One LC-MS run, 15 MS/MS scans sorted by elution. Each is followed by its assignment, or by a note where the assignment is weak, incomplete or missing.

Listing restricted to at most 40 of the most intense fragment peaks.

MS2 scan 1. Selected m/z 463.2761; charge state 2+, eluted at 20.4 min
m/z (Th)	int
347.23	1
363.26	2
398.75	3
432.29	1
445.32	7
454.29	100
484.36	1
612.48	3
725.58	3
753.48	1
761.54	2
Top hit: no peptide assigned

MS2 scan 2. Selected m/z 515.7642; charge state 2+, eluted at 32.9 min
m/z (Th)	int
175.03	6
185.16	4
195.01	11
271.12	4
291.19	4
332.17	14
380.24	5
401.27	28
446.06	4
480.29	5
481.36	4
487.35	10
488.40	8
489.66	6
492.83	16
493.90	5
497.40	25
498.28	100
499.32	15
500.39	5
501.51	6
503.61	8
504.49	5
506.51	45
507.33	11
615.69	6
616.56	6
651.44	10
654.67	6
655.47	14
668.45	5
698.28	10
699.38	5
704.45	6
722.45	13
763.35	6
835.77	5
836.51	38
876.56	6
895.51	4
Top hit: GHNAYGYLK[+8.0142]
Match confidence: high, 99%
Also possible: nothing close
Modified residues: a heavy SILAC label on K9
Chemical formula: C41[13C]6H67N11[15N]2O13
Precursor error: +1.5 ppm
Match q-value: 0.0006
Protein match: Peptide chain release factor 2 (prfB, Q99VM1)
Ions assigned:
b2: 195.01
b3-H2O: 291.19
b4: 380.24
y8++: 487.35
y4: 488.40
prec-H2O++: 506.51
y5: 651.44
y6-H2O: 704.45
y6: 722.45
b7: 763.35
y7: 836.51
b8: 876.56

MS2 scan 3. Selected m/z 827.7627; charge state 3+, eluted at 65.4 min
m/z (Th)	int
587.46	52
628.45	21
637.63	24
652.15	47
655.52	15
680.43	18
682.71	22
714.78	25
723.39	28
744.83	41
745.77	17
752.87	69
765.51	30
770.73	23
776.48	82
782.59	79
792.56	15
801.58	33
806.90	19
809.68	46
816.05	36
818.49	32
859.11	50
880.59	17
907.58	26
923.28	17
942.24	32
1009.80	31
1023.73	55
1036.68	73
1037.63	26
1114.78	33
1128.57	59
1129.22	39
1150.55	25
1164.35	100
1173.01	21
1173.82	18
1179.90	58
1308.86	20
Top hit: R[+10.0083]LVEENGVEHEGELDR[+10.0083]YPLAK[+8.0142]
Match confidence: high, 99%
Also possible: nothing close
Modified residues: a heavy SILAC label on R1, a heavy SILAC label on R16 and a heavy SILAC label on K21
Chemical formula: C88[13C]18H169N21[15N]10O36
Precursor error: +0.4 ppm
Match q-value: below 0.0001
Protein match: DNA-directed RNA polymerase subunit beta (rpoB, A6QEJ4)
Ions assigned:
b10++: 587.46
b16+++: 628.45
b5: 637.63
b11++: 652.15
b12++: 680.43
y12++: 723.39
b13++: 744.83
b19+++: 752.87
y6: 765.51
b14-H2O++: 792.56
b14++: 801.58
b15++: 859.11
y7: 880.59
b8: 907.58
y16++: 923.28
b16++: 942.24
b17++: 1023.73
b9: 1036.68
b9 M+1: 1037.63
b19++: 1128.57
b20++: 1164.35
y10: 1179.90
y11: 1308.86

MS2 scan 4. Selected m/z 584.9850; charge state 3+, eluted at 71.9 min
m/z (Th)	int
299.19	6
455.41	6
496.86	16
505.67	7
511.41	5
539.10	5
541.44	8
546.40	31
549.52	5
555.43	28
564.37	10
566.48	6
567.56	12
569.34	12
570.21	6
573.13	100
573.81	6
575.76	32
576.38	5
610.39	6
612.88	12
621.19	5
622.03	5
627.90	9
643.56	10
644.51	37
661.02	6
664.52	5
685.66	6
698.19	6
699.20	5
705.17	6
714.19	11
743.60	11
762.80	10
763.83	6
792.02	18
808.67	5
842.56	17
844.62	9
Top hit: VAMR[+10.0083]PGSVTTVAFVDGK[+8.0142]
Match confidence: high, 99%
Also possible: nothing close
Modified residues: a heavy SILAC label on R4 and a heavy SILAC label on K17
Chemical formula: C64[13C]12H127N15[15N]6O23S
Precursor error: -1.6 ppm
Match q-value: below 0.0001
Protein match: Molybdopterin molybdenumtransferase (moeA, A0A0H3K9Z3)
Ions assigned:
b9++: 455.41
b10-H2O++: 496.86
b11-H2O++ or y16-H2O+++: 546.40
b11++ or y5-H2O: 555.43
y11++: 566.48
y5: 573.13
y13++: 643.56
y6: 644.51
b13++: 664.52
b14++: 714.19
y7: 743.60
b15-H2O++: 762.80
y15++: 792.02
b8: 808.67
y8: 844.62

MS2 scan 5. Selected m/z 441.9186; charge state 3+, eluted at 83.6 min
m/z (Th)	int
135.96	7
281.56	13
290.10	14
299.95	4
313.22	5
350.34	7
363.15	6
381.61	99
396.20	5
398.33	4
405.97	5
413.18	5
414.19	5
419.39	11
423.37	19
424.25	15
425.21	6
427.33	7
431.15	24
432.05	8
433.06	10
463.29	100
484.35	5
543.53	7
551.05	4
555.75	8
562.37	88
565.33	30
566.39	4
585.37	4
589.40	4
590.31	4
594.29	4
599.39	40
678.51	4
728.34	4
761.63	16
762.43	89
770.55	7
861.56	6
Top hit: HVLIVYDDLTK[+8.0142]
Match confidence: high, 99%
Also possible: nothing close
Modified residues: a heavy SILAC label on K11
Chemical formula: C55[13C]6H98N12[15N]2O18
Precursor error: +1.1 ppm
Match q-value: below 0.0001
Protein match: ATP synthase subunit alpha (atpA, A6QIU9)
Ions assigned:
b5++: 281.56
b3: 350.34
y6++: 381.61
y7++: 431.15
b4: 463.29
y4: 484.35
b5: 562.37
y5: 599.39
y6: 762.43
y7: 861.56

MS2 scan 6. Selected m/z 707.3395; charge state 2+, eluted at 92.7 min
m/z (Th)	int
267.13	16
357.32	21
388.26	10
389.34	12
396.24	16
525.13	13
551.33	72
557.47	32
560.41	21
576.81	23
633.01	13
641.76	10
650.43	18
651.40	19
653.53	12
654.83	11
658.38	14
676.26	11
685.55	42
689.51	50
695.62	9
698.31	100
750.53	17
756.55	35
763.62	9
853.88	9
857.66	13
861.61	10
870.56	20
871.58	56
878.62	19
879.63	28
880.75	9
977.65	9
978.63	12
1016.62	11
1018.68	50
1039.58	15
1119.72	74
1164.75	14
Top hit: MYTFDAQSLTAR[+10.0083]
Match confidence: high, 99%
Also possible: nothing close
Modified residues: a heavy SILAC label on R12
Chemical formula: C55[13C]6H94N12[15N]4O20S
Precursor error: +0.8 ppm
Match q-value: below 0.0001
Protein match: Uncharacterized protein (NWMN_2558, A0A0H3KFD5)
Ions assigned:
a2: 267.13
y3: 357.32
b3: 396.24
y5: 557.47
y10++: 560.41
b5: 658.38
y6: 685.55
prec-H2O++: 698.31
y7: 756.55
y8: 871.58
y9: 1018.68
b9-H2O: 1039.58
y10: 1119.72

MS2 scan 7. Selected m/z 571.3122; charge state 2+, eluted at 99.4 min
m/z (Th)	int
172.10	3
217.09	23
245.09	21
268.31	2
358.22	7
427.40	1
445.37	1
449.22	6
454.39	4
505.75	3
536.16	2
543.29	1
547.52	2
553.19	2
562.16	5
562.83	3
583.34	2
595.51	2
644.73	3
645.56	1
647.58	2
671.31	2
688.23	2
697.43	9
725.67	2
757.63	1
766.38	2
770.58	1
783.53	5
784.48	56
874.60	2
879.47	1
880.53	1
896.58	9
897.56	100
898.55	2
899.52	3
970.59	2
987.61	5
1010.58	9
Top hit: MLISNEWLK[+8.0142]
Match confidence: high, 99%
Also possible: nothing close
Modified residues: a heavy SILAC label on K9
Chemical formula: C46[13C]6H84N10[15N]2O14S
Precursor error: +0.5 ppm
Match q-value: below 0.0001
Ions assigned:
a2: 217.09
b2: 245.09
y2: 268.31
b3: 358.22
b4: 445.37
y7++: 449.22
y3: 454.39
y8++: 505.75
y4: 583.34
b6-NH3: 671.31
y5: 697.43
y6: 784.48
b7: 874.60
y7: 897.56
y7 M+1: 898.55
b8-NH3: 970.59
b8: 987.61
y8: 1010.58

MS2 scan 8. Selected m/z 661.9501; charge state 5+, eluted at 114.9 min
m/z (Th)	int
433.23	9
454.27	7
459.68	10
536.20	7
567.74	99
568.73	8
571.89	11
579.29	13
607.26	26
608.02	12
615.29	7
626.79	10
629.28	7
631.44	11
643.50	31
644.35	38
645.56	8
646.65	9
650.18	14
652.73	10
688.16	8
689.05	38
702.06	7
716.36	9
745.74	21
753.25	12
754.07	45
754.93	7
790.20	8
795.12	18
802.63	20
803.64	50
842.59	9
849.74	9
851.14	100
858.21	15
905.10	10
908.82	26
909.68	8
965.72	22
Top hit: K[+8.0142]GFIPVNDK[+8.0142]FETNVPNIYAIGDIATSHYR[+10.0083]
Match confidence: fairly high, 90%
Also possible: nothing close
Modified residues: a heavy SILAC label on K1, a heavy SILAC label on K9 and a heavy SILAC label on R29
Chemical formula: C132[13C]18H227N31[15N]8O44
Precursor error: +1.5 ppm
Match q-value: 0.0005
Protein match: Coenzyme A disulfide reductase (cdr, A6QFI1)
Ions assigned:
b4: 454.27
b14+++: 536.20
y15+++: 567.74
y10++: 571.89
y11++: 607.26
b17+++: 644.35
b11++: 646.65
y12++: 689.05
b13++: 754.07
y14++: 802.63
b14++: 803.64
y15++: 851.14
b17++: 965.72

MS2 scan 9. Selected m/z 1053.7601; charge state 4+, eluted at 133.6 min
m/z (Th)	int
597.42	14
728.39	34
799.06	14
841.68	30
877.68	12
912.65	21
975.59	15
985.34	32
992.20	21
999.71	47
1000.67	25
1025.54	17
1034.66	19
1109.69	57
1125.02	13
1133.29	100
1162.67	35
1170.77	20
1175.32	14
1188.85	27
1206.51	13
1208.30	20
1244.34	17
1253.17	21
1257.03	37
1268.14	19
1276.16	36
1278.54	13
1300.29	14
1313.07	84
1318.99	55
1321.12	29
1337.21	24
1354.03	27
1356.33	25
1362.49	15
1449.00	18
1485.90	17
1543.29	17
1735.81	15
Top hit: QMQGEEIAEEDLQK[+8.0142]AQEQAQAIEK[+8.0142]DENISALMNAEQK[+8.0142]
Match confidence: fairly high, 90%
Also possible: nothing close
Modified residues: a heavy SILAC label on K14, a heavy SILAC label on K24 and a heavy SILAC label on K37
Chemical formula: C154[13C]18H283N43[15N]6O68S2
Precursor error: +1.2 ppm
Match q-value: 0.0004
Protein match: UPF0342 protein NWMN_1737 (NWMN_1737, A6QI27)
Ions assigned:
y5: 597.42
y6: 728.39
y7: 841.68
y8: 912.65
y26+++: 985.34
y9: 999.71
y9 M+1: 1000.67
y29+++: 1109.69
y30+++: 1133.29
b31+++: 1162.67
y31+++: 1170.77
y21++: 1188.85
y33+++: 1257.03
y24++: 1356.33
y15: 1735.81

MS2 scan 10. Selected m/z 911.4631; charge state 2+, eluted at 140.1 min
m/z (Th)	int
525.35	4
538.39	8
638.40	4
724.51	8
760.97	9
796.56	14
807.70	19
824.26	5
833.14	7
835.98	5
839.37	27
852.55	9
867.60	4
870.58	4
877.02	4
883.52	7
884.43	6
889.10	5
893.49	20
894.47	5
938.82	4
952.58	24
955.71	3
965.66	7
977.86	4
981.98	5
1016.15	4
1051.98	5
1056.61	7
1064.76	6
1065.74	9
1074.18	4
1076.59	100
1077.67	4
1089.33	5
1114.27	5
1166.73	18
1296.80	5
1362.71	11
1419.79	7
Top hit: GMLTGPVTILN[+0.9840]WSFER
Match confidence: high, 98%
Also possible: nothing close
Modified residues: deamidation on N11
Chemical formula: C83H128N20O24S
Precursor error: -0.8 ppm
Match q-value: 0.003
Protein match: 5-methyltetrahydropteroyltriglutamate--homocysteine methyltransferase (metE, A6QE38)
Ions assigned:
y4: 538.39
b7-H2O: 638.40
y5: 724.51
y13++: 760.97
y6: 839.37
b9-H2O: 852.55
b9: 870.58
y7: 952.58
a10: 955.71
b10-H2O: 965.66
y8: 1065.74
y9: 1166.73
y11: 1362.71
y12: 1419.79

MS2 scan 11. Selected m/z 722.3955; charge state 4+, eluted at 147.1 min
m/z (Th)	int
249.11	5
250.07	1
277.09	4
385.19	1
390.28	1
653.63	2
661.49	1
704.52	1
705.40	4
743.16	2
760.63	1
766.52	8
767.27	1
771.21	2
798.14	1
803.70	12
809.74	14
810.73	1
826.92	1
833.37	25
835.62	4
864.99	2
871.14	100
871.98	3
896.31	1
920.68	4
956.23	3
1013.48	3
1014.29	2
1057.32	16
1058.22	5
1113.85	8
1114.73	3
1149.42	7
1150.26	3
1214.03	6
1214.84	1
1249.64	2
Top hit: YIIAEALSDAVAEALDWDK[+8.0142]ASIK[+8.0142]LEK[+8.0142]
Match confidence: fairly high, 90%
Also possible: nothing close
Modified residues: a heavy SILAC label on K19, a heavy SILAC label on K23 and a heavy SILAC label on K26
Chemical formula: C112[13C]18H208N24[15N]6O42
Precursor error: +1.4 ppm
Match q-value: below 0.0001
Protein match: Isoleucine--tRNA ligase (ileS, A6QG93)
Ions assigned:
a2: 249.11
b2: 277.09
b3: 390.28
y13++: 771.21
y22-H2O+++: 803.70
y22+++: 809.74
y23+++ or a8: 833.37
y14++: 835.62
y15++: 871.14
y16++: 920.68
y17++: 956.23
y18++: 1013.48
y19++: 1057.32
y20++: 1113.85
y21++: 1149.42
y22++: 1214.03
y23++: 1249.64

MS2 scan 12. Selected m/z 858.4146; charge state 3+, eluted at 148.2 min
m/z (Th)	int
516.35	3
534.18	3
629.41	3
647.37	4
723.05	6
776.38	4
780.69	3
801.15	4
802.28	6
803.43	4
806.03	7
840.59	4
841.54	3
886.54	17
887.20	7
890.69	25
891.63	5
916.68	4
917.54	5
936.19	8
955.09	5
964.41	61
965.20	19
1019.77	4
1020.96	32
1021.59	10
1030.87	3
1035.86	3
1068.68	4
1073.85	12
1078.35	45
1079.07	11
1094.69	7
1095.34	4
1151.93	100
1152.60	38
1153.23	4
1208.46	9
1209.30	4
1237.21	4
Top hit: TGIFDLFGYDLK[+8.0142]DYDELFEEK[+8.0142]
Match confidence: high, 99%
Also possible: nothing close
Modified residues: a heavy SILAC label on K12 and a heavy SILAC label on K21
Chemical formula: C108[13C]12H169N19[15N]4O39
Precursor error: -0.5 ppm
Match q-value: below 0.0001
Protein match: Luciferase-like monooxygenase (NWMN_0331, A0A0H3K666)
Ions assigned:
b5-H2O: 516.35
b5: 534.18
b6-H2O: 629.41
b6: 647.37
y11++: 723.05
b7-H2O: 776.38
y12++: 780.69
b15++: 886.54
y14++: 890.69
y7: 917.54
y15++: 964.41
y16++: 1020.96
y17++: 1078.35
y18++: 1151.93
y19++: 1208.46

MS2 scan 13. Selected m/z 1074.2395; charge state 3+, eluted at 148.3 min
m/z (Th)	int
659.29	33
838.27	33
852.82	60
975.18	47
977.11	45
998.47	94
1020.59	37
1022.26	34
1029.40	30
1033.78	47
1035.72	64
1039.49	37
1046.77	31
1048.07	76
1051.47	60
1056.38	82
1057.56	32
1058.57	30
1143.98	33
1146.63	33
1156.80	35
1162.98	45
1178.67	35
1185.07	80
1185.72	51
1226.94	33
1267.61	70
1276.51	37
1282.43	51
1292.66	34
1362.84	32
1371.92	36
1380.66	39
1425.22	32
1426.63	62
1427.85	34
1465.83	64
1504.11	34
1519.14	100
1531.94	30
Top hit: no confident match

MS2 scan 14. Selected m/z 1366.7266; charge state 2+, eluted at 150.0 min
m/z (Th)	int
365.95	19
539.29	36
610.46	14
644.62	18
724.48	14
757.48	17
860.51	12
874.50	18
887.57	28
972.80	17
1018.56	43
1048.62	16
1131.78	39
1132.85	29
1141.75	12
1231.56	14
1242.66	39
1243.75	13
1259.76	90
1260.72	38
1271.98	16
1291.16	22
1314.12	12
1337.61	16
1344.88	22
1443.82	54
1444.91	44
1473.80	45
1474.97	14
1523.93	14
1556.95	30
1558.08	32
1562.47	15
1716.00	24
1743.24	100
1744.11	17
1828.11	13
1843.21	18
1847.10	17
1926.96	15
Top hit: SFINLSQTVGELAIQLMYNAPSSIK[+8.0142]
Match confidence: fairly high, 90%
Also possible: nothing close
Modified residues: a heavy SILAC label on K25
Chemical formula: C116[13C]6H198N28[15N]2O38S
Precursor error: +1.5 ppm
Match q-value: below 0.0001
Protein match: D-3-phosphoglycerate dehydrogenase (serA, A0A0H3KDB7)
Ions assigned:
y5: 539.29
y6: 610.46
y7: 724.48
b8-NH3: 874.50
y8: 887.57
y9: 1018.56
y10: 1131.78
y10 M+1: 1132.85
y11: 1259.76
y11 M+1: 1260.72
y13: 1443.82
y13 M+1: 1444.91
b14: 1473.80
b14 M+1: 1474.97
y14: 1556.95
y14 M+1: 1558.08
y16: 1743.24
y16 M+1: 1744.11
b17-H2O: 1828.11

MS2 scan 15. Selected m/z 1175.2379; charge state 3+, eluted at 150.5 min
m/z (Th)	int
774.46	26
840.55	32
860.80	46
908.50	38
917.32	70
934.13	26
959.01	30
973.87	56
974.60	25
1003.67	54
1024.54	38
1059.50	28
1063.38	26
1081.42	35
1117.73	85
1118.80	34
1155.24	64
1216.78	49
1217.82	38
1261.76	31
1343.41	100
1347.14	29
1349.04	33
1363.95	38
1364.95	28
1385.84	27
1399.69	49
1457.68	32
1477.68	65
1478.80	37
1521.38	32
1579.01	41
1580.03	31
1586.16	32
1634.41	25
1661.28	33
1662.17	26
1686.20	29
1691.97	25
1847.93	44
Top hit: LHPSFEGQGYAC[+57.0215]EAITAITNFVNYIDQETVK[+8.0142]
Match confidence: fairly high, 90%
Also possible: nothing close
Modified residues: carbamidomethylation on C12 and a heavy SILAC label on K31
Chemical formula: C151[13C]6H235N37[15N]2O51S
Precursor error: +1.8 ppm
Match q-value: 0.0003
Protein match: Uncharacterized protein (NWMN_2580, A0A0H3KAX6)
Ions assigned:
b14++: 774.46
y7: 840.55
b17++: 917.32
b18++: 973.87
y8: 1003.67
b20++: 1081.42
y9: 1117.73
y9 M+1: 1118.80
y10: 1216.78
y10 M+1: 1217.82
y11: 1363.95
y11 M+1: 1364.95
y12: 1477.68
y12 M+1: 1478.80
y13: 1579.01
y13 M+1: 1580.03
y14: 1691.97

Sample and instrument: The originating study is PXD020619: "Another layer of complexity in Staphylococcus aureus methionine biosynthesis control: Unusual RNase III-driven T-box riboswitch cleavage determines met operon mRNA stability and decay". The specimen is from Staphylococcus aureus subsp. aureus str. Newman. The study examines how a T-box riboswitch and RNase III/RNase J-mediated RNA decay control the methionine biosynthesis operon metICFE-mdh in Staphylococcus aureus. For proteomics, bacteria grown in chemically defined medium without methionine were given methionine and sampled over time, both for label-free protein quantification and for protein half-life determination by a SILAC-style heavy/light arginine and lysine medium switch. The protease here was trypsin. Ions fragmented via CID. Fragment tolerance: 0.5 m/z.